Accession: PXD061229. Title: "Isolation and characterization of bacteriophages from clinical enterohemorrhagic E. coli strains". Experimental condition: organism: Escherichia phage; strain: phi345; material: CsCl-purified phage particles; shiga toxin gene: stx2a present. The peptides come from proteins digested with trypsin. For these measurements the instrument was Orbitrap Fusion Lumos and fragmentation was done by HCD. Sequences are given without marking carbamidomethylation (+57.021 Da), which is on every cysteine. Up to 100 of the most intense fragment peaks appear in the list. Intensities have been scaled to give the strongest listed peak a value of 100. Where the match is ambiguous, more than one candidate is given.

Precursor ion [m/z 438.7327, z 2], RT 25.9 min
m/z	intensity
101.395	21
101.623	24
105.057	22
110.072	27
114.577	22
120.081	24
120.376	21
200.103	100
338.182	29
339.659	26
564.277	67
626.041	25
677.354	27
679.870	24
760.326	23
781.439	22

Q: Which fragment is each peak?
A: y2 (338.182) | y4 (564.277) | y5 (677.354) | b2 (200.103)

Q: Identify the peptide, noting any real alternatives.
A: AQIPEYR [0.95]

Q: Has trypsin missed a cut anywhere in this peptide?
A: Zero.

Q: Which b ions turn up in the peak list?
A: b2.